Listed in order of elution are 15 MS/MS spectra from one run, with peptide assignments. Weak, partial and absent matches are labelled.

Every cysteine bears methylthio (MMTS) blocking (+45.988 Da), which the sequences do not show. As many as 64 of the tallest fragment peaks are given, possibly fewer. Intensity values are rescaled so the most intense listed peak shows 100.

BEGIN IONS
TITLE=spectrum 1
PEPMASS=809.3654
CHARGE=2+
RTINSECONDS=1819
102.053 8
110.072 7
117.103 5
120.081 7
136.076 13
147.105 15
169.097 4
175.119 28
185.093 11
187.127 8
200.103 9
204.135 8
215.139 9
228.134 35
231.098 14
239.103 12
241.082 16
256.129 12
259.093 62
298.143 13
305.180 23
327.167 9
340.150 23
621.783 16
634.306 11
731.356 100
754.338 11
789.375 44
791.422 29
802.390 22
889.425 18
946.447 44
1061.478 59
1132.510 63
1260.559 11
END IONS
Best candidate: EEVQAN(+0.98)GSAPAEETGK [99%]
Chemical formula: C65H104N18O30; Bonds covered: 11 of 15; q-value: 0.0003; Protein match: Myristoylated alanine-rich C-kinase substrate (MARCKS, P16527); Protein positions: 54-69; Taxon: Gallus gallus; Order not shown by the fragments: A11-E13, G15-K16
Assignments: 204.14 -> y2, 305.18 -> y3, 634.31 -> y6, 731.36 -> y7, 802.39 -> y8, 889.43 -> y9, 946.45 -> y10, 1061.48 -> y11, 1132.51 -> y12, 1260.56 -> y13, 259.09 -> b2, 621.78 -> y13-H2O++, 241.08 -> b2-H2O, 340.15 -> b3-H2O, 102.05 -> a1, 231.10 -> a2, 169.10 -> AP internal, 200.10 -> QA internal, 228.13 -> VQ internal, 256.13 -> SAP internal, 327.17 -> SAPA internal

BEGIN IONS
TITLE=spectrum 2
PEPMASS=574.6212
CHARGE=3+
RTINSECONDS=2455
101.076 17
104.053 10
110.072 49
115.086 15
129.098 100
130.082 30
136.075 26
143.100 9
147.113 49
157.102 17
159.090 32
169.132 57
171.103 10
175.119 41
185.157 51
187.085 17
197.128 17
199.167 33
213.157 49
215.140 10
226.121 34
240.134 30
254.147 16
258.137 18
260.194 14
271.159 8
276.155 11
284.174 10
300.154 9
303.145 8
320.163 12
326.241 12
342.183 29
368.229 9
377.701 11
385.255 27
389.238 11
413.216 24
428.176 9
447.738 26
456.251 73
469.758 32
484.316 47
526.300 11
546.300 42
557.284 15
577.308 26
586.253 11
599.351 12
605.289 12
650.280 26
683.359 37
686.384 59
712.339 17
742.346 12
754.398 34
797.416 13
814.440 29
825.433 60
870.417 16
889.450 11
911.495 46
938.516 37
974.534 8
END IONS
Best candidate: LLPVGAADDGAHSQNEK [80%]
Assignments: 147.11 -> y1, 276.16 -> y2, 605.29 -> y5, 303.15 -> y5++, 742.35 -> y6, 870.42 -> y8, 586.25 -> y11++, 650.28 -> y13++, 110.07 -> immonium H

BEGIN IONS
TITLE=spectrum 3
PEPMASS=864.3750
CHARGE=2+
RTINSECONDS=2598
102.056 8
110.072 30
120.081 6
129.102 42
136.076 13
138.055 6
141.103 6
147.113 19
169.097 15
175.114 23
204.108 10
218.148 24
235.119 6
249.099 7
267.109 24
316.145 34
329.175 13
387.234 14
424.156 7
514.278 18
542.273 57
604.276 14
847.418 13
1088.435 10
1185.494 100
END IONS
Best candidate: KFEHPATACYGEEAK via the M+1 peak [75%]
Assignments: 147.11 -> y1, 218.15 -> y2, 1088.44 -> y10, 1185.49 -> y11, 542.27 -> b4, 129.10 -> y1-H2O, 514.28 -> a4, 141.10 -> PA-CO internal, 169.10 -> PA internal, 235.12 -> HP internal, 249.10 -> EH-H2O internal, 267.11 -> EH internal, 102.06 -> immonium E, 110.07 -> immonium H, 120.08 -> immonium F, 136.08 -> immonium Y

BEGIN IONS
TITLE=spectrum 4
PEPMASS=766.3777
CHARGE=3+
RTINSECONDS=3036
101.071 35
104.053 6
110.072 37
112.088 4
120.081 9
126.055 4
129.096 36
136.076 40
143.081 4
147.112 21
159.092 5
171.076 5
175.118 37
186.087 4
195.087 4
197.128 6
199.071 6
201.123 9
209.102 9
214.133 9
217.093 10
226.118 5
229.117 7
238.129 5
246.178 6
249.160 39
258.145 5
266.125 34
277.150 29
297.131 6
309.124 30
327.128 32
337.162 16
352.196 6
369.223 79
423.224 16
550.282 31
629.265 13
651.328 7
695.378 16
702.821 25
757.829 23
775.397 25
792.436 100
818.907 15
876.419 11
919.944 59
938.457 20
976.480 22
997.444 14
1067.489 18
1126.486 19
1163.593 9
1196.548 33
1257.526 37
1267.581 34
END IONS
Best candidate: ESQISDSASEVENKPPPSAPAR via the M+1 peak [90%]
Chemical formula: C95H154N28O38; Bonds covered: 9 of 21; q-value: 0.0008; Protein match: Eukaryotic translation initiation factor 4 gamma 1 (EIF4G1, A0A8V0Z8Y0); Protein positions: 590-611; Taxon: Gallus gallus; Order not shown by the fragments: E1-Q3, A8-V11, E12-K14, P16-A21
Assignments: 175.12 -> y1, 695.38 -> y7, 792.44 -> y8, 1163.59 -> y11, 775.40 -> y15++, 818.91 -> y16++, 876.42 -> y17++, 919.94 -> y18++, 976.48 -> y19++, 651.33 -> y19+++, 199.07 -> b2-H2O, 327.13 -> b3-H2O, 101.07 -> immonium Q, 112.09 -> immonium R-NH3

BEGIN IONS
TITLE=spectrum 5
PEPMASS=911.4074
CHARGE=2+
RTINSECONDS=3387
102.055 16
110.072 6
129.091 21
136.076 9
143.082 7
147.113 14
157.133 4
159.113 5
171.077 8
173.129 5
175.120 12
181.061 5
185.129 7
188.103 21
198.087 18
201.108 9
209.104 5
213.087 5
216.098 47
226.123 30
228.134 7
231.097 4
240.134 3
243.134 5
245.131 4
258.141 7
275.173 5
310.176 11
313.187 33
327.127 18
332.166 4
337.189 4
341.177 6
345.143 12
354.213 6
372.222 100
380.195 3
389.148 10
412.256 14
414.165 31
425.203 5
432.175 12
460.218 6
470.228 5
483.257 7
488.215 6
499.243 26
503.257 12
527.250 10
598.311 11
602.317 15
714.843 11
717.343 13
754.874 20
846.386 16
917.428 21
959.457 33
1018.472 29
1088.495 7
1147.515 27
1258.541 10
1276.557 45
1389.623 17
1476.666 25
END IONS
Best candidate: NTESLEETAEDTEPQK via the M+1 peak [99%]
Chemical formula: C73H117N19O35; Bonds covered: 13 of 15; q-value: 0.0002; Protein match: non-specific serine/threonine protein kinase (SLK, E1BQV7); Protein positions: 433-448; Taxon: Gallus gallus; Order not shown by the fragments: N1-T2, T12-E13
Assignments: 147.11 -> y1, 275.17 -> y2, 372.22 -> y3, 602.32 -> y5, 717.34 -> y6, 846.39 -> y7, 917.43 -> y8, 1018.47 -> y9, 1147.52 -> y10, 1276.56 -> y11, 1389.62 -> y12, 1476.67 -> y13, 216.10 -> b2, 345.14 -> b3, 432.18 -> b4, 258.14 -> y2-NH3, 354.21 -> y3-H2O, 483.26 -> y4-H2O, 1258.54 -> y11-H2O, 198.09 -> b2-H2O, 327.13 -> b3-H2O, 414.17 -> b4-H2O, 527.25 -> b5-H2O, 188.10 -> a2, 213.09 -> TE-H2O internal, 231.10 -> TE internal, 243.13 -> LE internal, 102.06 -> immonium E

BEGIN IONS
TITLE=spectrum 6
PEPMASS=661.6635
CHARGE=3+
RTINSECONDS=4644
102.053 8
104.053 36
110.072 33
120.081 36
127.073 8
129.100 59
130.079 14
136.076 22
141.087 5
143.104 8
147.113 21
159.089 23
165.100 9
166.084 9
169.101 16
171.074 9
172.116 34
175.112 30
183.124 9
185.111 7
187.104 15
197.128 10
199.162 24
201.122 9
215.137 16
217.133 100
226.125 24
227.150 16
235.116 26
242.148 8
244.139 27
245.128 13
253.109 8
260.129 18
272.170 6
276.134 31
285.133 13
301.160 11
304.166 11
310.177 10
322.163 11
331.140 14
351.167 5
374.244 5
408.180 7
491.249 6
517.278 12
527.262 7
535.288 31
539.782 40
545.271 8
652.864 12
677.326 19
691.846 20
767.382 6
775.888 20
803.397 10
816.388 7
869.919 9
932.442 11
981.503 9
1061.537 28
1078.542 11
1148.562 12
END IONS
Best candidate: MISTPAPHSPWTAAPQYK [90%]
Chemical formula: C91H135N23O25S; Bonds covered: 8 of 17; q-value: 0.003; Protein match: N-acetylglucosamine-6-sulfatase (GNS, F1NI04); Protein positions: 212-229; Taxon: Gallus gallus; Order not shown by the fragments: M1-I2, S3-T4, P5-A6, P7-H8, P10-A14, P15-Q16
Assignments: 147.11 -> y1, 310.18 -> y2, 535.29 -> y4, 1061.54 -> y9, 1148.56 -> y10, 691.85 -> y12++, 775.89 -> y14++, 869.92 -> y16++, 245.13 -> b2, 129.10 -> y1-H2O, 517.28 -> y4-H2O, 767.38 -> y14-NH3++, 217.13 -> a2, 304.17 -> a3, 527.26 -> PWTAA internal, 104.05 -> immonium M, 110.07 -> immonium H, 136.08 -> immonium Y, 159.09 -> immonium W

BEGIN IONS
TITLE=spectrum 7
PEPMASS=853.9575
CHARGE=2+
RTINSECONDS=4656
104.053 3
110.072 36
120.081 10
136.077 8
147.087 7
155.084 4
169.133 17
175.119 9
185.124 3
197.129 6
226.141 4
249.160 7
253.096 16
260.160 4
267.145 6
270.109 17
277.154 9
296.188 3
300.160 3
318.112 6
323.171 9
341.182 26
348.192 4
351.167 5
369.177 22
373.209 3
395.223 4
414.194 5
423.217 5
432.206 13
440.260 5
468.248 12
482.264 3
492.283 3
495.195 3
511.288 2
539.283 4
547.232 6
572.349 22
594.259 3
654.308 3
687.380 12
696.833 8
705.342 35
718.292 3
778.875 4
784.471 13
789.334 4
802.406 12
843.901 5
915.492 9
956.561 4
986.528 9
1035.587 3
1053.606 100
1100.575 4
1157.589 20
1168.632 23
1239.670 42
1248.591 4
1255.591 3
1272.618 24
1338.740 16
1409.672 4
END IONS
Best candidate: DGPVVADPTAPNVVVTR [99%]
Chemical formula: C74H123N21O25; Bonds covered: 8 of 16; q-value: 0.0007; Protein match: Rho GDP dissociation inhibitor beta (ARHGDIB, F1NLT8); Protein positions: 54-70; Taxon: Gallus gallus; Order not shown by the fragments: D1-P3, T9-A10, P11-T16
Assignments: 175.12 -> y1, 784.47 -> y7, 956.56 -> y9, 1053.61 -> y10, 1168.63 -> y11, 1239.67 -> y12, 1338.74 -> y13, 270.11 -> b3, 369.18 -> b4, 468.25 -> b5, 539.28 -> b6, 654.31 -> b7, 1035.59 -> y10-H2O, 351.17 -> b4-H2O, 341.18 -> a4, 511.29 -> a6, 482.26 -> PVVAD internal

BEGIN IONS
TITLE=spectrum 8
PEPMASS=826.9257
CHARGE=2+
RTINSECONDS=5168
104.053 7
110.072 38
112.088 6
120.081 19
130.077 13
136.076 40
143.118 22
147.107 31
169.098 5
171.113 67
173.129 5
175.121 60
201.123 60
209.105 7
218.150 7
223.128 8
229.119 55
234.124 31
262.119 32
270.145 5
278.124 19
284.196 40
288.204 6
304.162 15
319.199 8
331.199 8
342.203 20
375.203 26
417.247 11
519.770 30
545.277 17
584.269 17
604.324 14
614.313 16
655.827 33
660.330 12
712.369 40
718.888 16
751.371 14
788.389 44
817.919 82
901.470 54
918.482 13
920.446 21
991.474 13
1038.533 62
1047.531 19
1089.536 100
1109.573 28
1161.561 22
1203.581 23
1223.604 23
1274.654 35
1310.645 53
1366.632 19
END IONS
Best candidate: DILSNAHIQNELER via the M+1 peak [99%]
Chemical formula: C69H114N22O25; Bonds covered: 11 of 13; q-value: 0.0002; Protein match: 3'-5' exoribonuclease (POLR2A, A0A8V0X8E6); Protein positions: 242-255; Taxon: Gallus gallus; Order not shown by the fragments: D1-I2, N10-E11
Assignments: 175.12 -> y1, 304.16 -> y2, 417.25 -> y3, 660.33 -> y5, 788.39 -> y6, 901.47 -> y7, 1038.53 -> y8, 519.77 -> y8++, 1109.57 -> y9, 1223.60 -> y10, 1310.65 -> y11, 655.83 -> y11++, 712.37 -> y12++, 229.12 -> b2, 342.20 -> b3, 614.31 -> b6, 751.37 -> b7, 1089.54 -> b10-NH3, 545.28 -> b10-NH3++, 201.12 -> a2, 817.92 -> p-NH3++, 209.11 -> AH internal, 110.07 -> immonium H, 112.09 -> immonium R-NH3

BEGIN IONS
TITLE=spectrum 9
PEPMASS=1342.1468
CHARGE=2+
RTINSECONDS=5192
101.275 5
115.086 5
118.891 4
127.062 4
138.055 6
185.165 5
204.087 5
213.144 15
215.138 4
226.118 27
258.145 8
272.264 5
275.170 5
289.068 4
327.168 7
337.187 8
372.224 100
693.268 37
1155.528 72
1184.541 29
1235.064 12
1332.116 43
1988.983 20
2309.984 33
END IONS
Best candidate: VLTPTQVQHRPTSIEWDGCDPQK via the M+2 peak [60%]
Assignments: 275.17 -> y2, 372.22 -> y3, 693.27 -> y6, 1184.54 -> y20++, 1235.06 -> y21++, 1155.53 -> b20++, 258.15 -> y2-NH3, 185.17 -> a2, 215.14 -> LT internal, 226.12 -> PQ internal, 327.17 -> PTQ internal

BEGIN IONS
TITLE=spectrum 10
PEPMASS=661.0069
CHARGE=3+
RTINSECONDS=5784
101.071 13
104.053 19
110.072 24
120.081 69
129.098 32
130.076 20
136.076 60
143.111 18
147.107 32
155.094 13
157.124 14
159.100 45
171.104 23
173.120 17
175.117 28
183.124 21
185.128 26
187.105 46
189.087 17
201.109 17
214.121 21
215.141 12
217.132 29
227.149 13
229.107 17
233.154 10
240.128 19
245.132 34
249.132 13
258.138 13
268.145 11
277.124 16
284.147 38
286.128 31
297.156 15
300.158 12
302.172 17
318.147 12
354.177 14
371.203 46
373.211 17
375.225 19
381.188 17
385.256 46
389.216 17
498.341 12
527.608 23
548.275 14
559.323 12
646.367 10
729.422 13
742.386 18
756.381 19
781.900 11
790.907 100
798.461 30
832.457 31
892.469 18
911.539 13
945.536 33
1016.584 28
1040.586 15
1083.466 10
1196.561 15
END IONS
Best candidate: GGGGGLPGEQEELHYIPIR via the M+2 peak [90%]
Chemical formula: C87H135N25O28; Bonds covered: 8 of 18; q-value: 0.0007; Protein match: Serine/threonine-protein kinase Nek9 (NEK9, A0A8V0XKG0); Protein positions: 29-47; Taxon: Gallus gallus; Order not shown by the fragments: G1-L6, G8-E11, H14-Y15, P17-I18
Assignments: 175.12 -> y1, 385.26 -> y3, 498.34 -> y4, 798.46 -> y6, 911.54 -> y7, 1040.59 -> y8, 742.39 -> y12++, 790.91 -> y13++, 781.90 -> y13-H2O++, 381.19 -> b6-H2O, 101.07 -> immonium Q, 110.07 -> immonium H, 136.08 -> immonium Y

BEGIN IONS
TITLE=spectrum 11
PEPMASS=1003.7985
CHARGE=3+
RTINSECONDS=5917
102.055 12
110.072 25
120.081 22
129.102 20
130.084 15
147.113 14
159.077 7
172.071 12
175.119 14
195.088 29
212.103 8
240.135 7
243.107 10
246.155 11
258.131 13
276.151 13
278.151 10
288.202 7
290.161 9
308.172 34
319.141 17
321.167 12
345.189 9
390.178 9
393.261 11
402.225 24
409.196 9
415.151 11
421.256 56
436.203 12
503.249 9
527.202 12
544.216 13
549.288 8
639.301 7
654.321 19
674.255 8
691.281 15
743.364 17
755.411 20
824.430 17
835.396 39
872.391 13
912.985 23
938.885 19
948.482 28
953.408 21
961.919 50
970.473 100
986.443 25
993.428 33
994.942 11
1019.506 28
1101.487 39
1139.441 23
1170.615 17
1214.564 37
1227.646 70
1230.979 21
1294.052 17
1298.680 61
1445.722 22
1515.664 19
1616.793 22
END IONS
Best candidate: HGIIPDSDIATN(+0.98)GEASDVLDNEGHLDSSK via the M+2 peak [90%]
Chemical formula: C124H195N35O52; Bonds covered: 14 of 28; Protein match: LRR binding FLII interacting protein 1 (LRRFIP1, A0A8V0YDF0); Protein positions: 377-405; Taxon: Gallus gallus; Order not shown by the fragments: H1-G2, P5-D8, T11-A15, S16-V18, N21-E22, G23-H24, D26-S28
Assignments: 147.11 -> y1, 436.20 -> y4, 549.29 -> y5, 743.36 -> y7, 986.44 -> y9, 1101.49 -> y10, 1214.56 -> y11, 1515.66 -> y14, 994.94 -> y19++, 1294.05 -> y25++, 195.09 -> b2, 308.17 -> b3, 421.26 -> b4, 835.40 -> b8, 948.48 -> b9, 1019.51 -> b10, 129.10 -> y1-H2O, 130.08 -> y1-NH3, 290.16 -> b3-H2O, 409.20 -> b8-H2O++, 393.26 -> a4, 102.06 -> immonium E, 110.07 -> immonium H

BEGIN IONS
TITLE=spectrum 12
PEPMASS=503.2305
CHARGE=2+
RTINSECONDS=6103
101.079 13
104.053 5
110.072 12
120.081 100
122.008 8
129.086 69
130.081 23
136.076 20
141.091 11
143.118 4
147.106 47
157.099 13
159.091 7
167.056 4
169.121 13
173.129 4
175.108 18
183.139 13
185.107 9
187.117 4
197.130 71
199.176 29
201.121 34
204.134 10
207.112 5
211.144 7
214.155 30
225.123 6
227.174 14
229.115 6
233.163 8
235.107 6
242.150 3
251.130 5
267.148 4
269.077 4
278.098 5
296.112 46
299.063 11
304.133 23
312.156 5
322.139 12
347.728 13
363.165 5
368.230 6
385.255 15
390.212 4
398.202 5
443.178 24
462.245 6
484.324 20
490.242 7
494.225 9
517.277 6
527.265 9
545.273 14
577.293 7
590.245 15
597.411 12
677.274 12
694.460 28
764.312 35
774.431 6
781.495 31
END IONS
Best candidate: QISSFFCK [99%]
Chemical formula: C45H68N10O12S2; Bonds covered: 5 of 7; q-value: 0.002; Order not shown by the fragments: Q1-I2, C7-K8
Assignments: 296.11 -> y2, 443.18 -> y3, 590.25 -> y4, 677.27 -> y5, 764.31 -> y6, 242.15 -> b2, 278.10 -> y2-H2O, 225.12 -> b2-NH3, 312.16 -> b3-NH3, 398.20 -> b4-H2O, 545.27 -> b5-H2O, 214.16 -> a2, 494.23 -> p-H2O++, 322.14 -> SSF internal, 120.08 -> immonium F

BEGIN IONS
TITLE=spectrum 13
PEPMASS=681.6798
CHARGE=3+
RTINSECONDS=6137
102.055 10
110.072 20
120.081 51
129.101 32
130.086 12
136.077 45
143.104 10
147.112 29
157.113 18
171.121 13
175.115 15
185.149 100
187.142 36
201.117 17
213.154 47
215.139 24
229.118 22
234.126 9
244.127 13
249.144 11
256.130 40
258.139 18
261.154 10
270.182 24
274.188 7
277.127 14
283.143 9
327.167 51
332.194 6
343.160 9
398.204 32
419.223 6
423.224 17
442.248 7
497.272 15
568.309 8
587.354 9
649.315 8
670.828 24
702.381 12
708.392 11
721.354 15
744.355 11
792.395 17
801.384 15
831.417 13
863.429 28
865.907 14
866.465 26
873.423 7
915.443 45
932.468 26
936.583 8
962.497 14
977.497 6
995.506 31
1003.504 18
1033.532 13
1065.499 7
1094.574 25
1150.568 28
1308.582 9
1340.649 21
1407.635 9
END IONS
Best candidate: LVVENFPSYRDEAVFEK via the M+1 peak [90%]
Chemical formula: C94H140N22O29; Bonds covered: 7 of 16; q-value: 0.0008; Protein match: Queuosine 5'-phosphate N-glycosylase/hydrolase (QNG1, E1C455); Protein positions: 184-200; Taxon: Gallus gallus; Order not shown by the fragments: L1-V2, P7-V14, F15-E16
Assignments: 147.11 -> y1, 423.22 -> y3, 1340.65 -> y11, 670.83 -> y11++, 744.36 -> y12++, 801.38 -> y13++, 865.91 -> y14++, 915.44 -> y15++, 702.38 -> b6, 129.10 -> y1-H2O, 130.09 -> y1-NH3, 343.16 -> VEN internal, 102.06 -> immonium E, 120.08 -> immonium F, 136.08 -> immonium Y

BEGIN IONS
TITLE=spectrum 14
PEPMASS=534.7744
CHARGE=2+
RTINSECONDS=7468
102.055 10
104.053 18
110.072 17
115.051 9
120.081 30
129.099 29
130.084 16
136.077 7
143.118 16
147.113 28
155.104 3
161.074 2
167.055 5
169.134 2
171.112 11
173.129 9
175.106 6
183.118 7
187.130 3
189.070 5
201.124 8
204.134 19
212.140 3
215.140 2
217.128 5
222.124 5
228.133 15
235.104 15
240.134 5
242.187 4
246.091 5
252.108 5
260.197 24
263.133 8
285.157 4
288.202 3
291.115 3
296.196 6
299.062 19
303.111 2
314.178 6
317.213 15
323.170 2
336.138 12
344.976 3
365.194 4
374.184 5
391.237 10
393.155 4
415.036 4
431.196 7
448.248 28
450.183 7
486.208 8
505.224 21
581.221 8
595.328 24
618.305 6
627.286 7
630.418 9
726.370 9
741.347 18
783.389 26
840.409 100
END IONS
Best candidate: GGLGGMFGMLK via the M+1 peak [99%]
Chemical formula: C47H78N12O12S2; Bonds covered: 8 of 10; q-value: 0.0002; Order not shown by the fragments: F7-G8
Assignments: 147.11 -> y1, 260.20 -> y2, 391.24 -> y3, 595.33 -> y5, 726.37 -> y6, 783.39 -> y7, 840.41 -> y8, 115.05 -> b2, 228.13 -> b3, 285.16 -> b4, 242.19 -> y2-H2O, 143.12 -> GL-CO internal, 161.07 -> GM-CO internal, 171.11 -> GL internal, 189.07 -> GM internal, 246.09 -> GGM internal, 336.14 -> GMF internal, 104.05 -> immonium M, 120.08 -> immonium F

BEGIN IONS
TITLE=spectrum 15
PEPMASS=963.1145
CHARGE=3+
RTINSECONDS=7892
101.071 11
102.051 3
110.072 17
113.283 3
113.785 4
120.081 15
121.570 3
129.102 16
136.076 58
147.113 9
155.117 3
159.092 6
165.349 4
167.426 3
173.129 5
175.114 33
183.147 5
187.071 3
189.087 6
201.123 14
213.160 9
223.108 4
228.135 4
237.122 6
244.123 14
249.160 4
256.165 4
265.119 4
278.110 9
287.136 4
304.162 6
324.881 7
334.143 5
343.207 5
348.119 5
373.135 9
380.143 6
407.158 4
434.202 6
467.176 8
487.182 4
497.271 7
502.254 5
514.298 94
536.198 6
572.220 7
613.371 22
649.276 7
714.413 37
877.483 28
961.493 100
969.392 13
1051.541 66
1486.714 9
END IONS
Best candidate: YNEENYGVISTYDSSLSSYTVPLER via the M+1 peak [90%]
Chemical formula: C127H188N30O47; Bonds covered: 10 of 24; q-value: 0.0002; Protein match: Ataxin 2 (ATXN2, A0A8V1A9A2); Protein positions: 210-234; Taxon: Gallus gallus; Order not shown by the fragments: Y1-N2, N5-V8, I9-L16, P22-L23, E24-R25
Assignments: 304.16 -> y2, 514.30 -> y4, 613.37 -> y5, 714.41 -> y6, 877.48 -> y7, 1051.54 -> y9, 278.11 -> b2, 407.16 -> b3, 536.20 -> b4, 969.39 -> b8, 287.14 -> y2-NH3, 497.27 -> y4-NH3, 173.13 -> IS-CO internal, 189.09 -> ST internal, 201.12 -> IS internal, 213.16 -> VI internal, 237.12 -> TY-CO internal, 265.12 -> TY internal, 373.14 -> NEE internal, 380.14 -> TYD internal, 434.20 -> NYGV internal, 467.18 -> STYD internal, 487.18 -> NEEN internal, 136.08 -> immonium Y

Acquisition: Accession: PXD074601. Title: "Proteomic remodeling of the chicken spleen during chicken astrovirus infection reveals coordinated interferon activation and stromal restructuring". This sample is of Gallus gallus origin. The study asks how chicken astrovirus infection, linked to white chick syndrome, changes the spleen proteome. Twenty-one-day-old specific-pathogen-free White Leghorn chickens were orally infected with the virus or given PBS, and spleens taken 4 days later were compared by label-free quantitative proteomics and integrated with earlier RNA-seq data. The peptides come from proteins digested with trypsin. Analysis was carried out on Q Exactive.